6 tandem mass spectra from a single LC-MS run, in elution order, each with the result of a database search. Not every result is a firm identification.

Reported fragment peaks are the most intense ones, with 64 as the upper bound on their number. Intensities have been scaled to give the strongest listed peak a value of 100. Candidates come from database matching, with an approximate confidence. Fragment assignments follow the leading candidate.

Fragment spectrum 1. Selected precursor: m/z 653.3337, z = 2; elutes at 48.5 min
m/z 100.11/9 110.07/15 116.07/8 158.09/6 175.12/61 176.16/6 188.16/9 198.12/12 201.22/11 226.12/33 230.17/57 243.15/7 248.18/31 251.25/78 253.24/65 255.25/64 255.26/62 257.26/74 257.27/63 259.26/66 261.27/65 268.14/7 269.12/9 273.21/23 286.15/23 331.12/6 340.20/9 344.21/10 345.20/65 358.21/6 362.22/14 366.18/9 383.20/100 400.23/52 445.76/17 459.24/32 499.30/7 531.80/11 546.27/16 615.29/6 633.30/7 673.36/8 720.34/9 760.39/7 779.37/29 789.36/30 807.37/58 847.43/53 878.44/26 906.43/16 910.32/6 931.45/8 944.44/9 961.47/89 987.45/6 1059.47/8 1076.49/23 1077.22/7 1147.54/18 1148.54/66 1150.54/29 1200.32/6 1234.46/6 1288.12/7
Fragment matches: 175.12 y1+, 400.23 y3+, 499.30 y4+, 673.36 y6+, 760.39 y7+, 847.43 y8+, 961.47 y9+, 345.20 b1+, 459.24 b2+, 546.27 b3+, 633.30 b4+, 720.34 b5+, 807.37 b6+, 906.43 b7+, 158.09 y1-NH3+, 286.15 y2-NH3+, 383.20 y3-NH3+, 944.44 y9-NH3+, 615.29 b4-H2O+, 789.36 b6-H2O+, 779.37 a6+, 878.44 a7+, 230.17 cleaved tag
Call: [TMT6plex]-N[Deamidated]NSSSSVPQR (firm)
PTMs: a TMT 6/10/11-plex tag on the N-terminus and deamidation on N1
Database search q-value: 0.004
Protein's organism: Mytilus galloprovincialis

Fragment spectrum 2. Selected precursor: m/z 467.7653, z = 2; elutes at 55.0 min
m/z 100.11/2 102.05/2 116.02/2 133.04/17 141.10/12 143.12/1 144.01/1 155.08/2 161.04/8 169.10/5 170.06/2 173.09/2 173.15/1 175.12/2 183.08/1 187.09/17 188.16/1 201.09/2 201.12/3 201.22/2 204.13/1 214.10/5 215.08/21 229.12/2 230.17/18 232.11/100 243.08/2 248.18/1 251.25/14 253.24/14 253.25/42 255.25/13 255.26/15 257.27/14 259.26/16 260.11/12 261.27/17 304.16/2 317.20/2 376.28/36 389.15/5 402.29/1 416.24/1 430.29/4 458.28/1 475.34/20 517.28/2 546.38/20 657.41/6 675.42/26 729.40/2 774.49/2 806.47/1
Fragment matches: 376.28 y1+, 475.34 y2+, 546.38 y3+, 675.42 y4+, 260.11 b3+, 389.15 b4+, 657.41 y4-H2O+, 232.11 a3+, 173.09 internal EA-CO, 183.08 internal EA-H2O, 201.09 internal EA, 102.05 imm E, 230.17 cleaved tag
Call: AMGEAVK[TMT6plex] (good)
PTMs: a TMT 6/10/11-plex tag on K7
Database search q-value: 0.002
Protein's organism: Mytilus galloprovincialis

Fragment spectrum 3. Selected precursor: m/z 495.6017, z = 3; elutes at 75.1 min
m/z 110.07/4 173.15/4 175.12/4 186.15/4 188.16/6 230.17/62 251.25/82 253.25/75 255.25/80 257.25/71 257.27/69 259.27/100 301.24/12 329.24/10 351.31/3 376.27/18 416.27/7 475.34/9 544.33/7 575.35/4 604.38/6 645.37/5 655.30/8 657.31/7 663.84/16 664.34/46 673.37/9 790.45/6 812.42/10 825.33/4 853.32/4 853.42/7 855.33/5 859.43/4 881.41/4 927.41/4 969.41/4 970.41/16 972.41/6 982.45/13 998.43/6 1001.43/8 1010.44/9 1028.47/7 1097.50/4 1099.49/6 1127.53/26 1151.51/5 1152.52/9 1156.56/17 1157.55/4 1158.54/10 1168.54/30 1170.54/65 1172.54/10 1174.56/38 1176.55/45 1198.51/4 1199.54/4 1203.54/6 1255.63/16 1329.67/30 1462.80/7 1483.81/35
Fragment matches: 376.27 y1+, 475.34 y2+, 604.38 y3+, 1156.56 y8+, 329.24 b1+, 416.27 b2+, 544.33 b3+, 673.37 b4+, 881.41 b6+, 1010.44 b7+, 301.24 a1+, 645.37 a4+, 853.42 a6+, 230.17 cleaved tag
Call: [TMT6plex]-VSQEGEEVK[TMT6plex] with a sodium ion in place of a proton (+21.982 Da); the site is not settled (tentative)

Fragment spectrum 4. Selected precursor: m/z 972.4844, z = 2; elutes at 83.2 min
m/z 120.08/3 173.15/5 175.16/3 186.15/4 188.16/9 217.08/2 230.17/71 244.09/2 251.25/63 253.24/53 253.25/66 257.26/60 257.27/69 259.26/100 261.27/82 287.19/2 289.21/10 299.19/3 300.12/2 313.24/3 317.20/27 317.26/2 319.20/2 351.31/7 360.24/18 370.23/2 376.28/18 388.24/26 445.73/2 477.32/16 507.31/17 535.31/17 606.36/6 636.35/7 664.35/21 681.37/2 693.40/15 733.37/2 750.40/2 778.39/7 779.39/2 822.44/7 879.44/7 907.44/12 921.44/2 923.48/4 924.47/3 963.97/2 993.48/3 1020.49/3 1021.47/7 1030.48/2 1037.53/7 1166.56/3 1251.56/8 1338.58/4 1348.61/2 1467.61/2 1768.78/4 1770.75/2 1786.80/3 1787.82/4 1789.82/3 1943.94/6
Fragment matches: 376.28 y1+, 477.32 y2+, 606.36 y3+, 693.40 y4+, 822.44 y5+, 923.48 y6+, 1037.53 y7+, 317.20 b1+, 388.24 b2+, 535.31 b3+, 664.35 b4+, 778.39 b5+, 907.44 b6+, 1021.47 b7+, 1251.56 b9+, 370.23 b2-H2O+, 289.21 a1+, 360.24 a2+, 507.31 a3+, 636.35 a4+, 750.40 a5+, 879.44 a6+, 993.48 a7+, 963.97 precursor-NH3++, 120.08 imm F, 230.17 cleaved tag
Call: [TMT6plex]-SAFENENTESETK[TMT6plex] (firm)
PTMs: a TMT 6/10/11-plex tag on the N-terminus and a TMT 6/10/11-plex tag on K13
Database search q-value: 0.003
Protein's organism: Mytilus galloprovincialis
Specificity: one end was not made by the enzyme

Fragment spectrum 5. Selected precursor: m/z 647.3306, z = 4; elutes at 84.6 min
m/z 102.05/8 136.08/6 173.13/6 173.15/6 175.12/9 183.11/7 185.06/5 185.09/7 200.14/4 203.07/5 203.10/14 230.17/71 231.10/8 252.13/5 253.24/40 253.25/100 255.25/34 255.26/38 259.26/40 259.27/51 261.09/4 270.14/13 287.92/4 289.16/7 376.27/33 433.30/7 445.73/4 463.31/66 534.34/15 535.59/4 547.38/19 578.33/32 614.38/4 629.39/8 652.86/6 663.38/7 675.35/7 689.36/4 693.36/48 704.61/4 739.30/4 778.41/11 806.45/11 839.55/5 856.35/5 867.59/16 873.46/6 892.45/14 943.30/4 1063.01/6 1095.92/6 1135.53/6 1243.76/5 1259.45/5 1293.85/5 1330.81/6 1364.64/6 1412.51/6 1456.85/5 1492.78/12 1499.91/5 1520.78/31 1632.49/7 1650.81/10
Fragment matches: 376.27 y1+, 463.31 y2+, 578.33 y3+, 693.36 y4+, 806.45 y5+, 231.10 b2+, 652.86 b7++, 1520.78 b9+, 675.35 y4-H2O+, 203.10 a2+, 1492.78 a9+, 689.36 internal K[TMT6plex]DSE, 102.05 imm E, 230.17 cleaved tag
Call: TEEDK[TMT6plex]K[TMT6plex]DSEMEIDDSK[TMT6plex] (firm)
PTMs: a TMT 6/10/11-plex tag on K5, a TMT 6/10/11-plex tag on K6 and a TMT 6/10/11-plex tag on K16
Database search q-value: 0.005
Protein's organism: Mytilus galloprovincialis

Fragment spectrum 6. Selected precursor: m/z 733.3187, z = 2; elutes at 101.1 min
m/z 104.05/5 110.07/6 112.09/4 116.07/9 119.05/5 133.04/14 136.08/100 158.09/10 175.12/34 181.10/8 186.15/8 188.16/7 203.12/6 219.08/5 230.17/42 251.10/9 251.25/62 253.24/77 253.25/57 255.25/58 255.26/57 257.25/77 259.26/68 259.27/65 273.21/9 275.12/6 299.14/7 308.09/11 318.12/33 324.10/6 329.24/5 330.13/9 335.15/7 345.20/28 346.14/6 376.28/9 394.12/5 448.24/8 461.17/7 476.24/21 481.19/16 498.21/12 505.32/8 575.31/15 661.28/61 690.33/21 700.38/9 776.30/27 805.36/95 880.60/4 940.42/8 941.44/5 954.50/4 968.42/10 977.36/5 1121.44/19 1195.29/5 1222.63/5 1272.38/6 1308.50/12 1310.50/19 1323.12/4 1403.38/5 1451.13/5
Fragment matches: 175.12 y1+, 335.15 y2+, 498.21 y3+, 661.28 y4+, 776.30 y5+, 1121.44 y8+, 345.20 b1+, 476.24 b2+, 575.31 b3+, 690.33 b4+, 805.36 b5+, 968.42 b6+, 158.09 y1-NH3+, 318.12 y2-NH3+, 481.19 y3-NH3+, 448.24 a2+, 940.42 a6+, 330.13 internal VN[Deamidated]D, 346.14 internal MVN[Deamidated], 394.12 internal N[Deamidated]DY, 461.17 internal MVN[Deamidated]D, 104.05 imm M, 112.09 imm R-NH3, 133.04 imm C(cam), 136.08 imm Y, 230.17 cleaved tag
Call: [TMT6plex]-DMVN[Deamidated]DYYC[Carbamidomethyl]R (firm)
PTMs: a TMT 6/10/11-plex tag on the N-terminus, deamidation on N4 and carbamidomethylation on C8
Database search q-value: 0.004
Protein's organism: Mytilus galloprovincialis

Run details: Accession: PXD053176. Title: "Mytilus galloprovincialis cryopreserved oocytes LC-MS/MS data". Species: Mytilus galloprovincialis. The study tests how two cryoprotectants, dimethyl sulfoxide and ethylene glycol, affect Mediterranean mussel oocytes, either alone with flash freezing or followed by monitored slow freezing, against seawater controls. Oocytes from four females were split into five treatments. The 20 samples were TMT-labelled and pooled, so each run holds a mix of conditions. The sample: material: oocytes; multiplexed conditions: seawater control, DMSO 1.5 M, ethylene glycol 1.5 M, each cryoprotectant with flash freezing or monitored slow freezing; fraction: 1. Proteolysis: trypsin. Note that the instrument was LTQ Orbitrap Elite.